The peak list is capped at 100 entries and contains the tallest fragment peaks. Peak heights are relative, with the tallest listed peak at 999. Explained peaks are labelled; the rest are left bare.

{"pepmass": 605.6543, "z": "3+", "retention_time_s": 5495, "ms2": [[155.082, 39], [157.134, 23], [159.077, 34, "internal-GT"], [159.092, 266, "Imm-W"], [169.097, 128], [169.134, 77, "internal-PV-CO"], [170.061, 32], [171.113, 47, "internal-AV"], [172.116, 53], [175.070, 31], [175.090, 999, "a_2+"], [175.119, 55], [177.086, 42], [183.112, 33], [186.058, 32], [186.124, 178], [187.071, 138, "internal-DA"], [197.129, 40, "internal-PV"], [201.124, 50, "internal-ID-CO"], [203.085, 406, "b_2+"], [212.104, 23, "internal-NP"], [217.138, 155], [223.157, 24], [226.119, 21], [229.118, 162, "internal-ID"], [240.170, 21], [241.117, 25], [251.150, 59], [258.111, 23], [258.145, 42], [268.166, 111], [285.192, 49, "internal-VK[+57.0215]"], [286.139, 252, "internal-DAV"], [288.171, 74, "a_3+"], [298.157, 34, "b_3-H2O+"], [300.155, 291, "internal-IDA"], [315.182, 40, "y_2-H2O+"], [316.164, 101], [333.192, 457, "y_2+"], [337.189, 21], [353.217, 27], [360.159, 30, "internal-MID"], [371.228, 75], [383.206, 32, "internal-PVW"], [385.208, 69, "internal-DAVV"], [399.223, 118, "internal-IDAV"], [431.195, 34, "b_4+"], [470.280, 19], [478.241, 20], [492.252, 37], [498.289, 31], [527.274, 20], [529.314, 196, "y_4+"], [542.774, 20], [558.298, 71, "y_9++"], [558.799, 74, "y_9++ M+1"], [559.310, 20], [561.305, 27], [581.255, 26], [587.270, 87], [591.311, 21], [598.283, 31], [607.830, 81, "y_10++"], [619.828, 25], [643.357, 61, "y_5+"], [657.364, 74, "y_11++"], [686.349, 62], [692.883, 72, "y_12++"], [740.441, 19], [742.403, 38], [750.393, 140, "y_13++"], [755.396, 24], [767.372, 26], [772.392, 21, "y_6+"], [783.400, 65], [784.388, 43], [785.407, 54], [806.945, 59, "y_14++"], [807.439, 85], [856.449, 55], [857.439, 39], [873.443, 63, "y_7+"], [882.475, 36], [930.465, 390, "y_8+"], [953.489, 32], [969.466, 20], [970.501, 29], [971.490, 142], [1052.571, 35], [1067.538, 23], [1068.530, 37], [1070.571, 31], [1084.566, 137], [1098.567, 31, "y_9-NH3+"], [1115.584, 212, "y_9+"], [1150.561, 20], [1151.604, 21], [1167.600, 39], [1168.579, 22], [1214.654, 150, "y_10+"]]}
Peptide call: AMIDAVVK[+57.0215]GTENPVWK - fairly high, 90%
Modifications: carbamidomethylation on K8; Monoisotopic mass: 1813.9397 Da; Mass error: +0.8 ppm; Intensity explained: 65%; Bond coverage: 12 of 15; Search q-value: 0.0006; Protein: Periplasmic tricarboxylate binding receptor (TctC) (tctC, Q1LHF5); Position in protein: 267-282; Species: Cupriavidus metallidurans; Residues whose order the peaks leave open: A1-M2, P13-V14, W15-K16

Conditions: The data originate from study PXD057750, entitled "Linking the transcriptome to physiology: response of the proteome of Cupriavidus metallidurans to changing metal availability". The sample analysed here came from Cupriavidus metallidurans CH34. The sample: medium: Tris-buffered mineral salt medium with sodium gluconate. Protease: trypsin. Instrument = Orbitrap Exploris 480; fragmentation = HCD.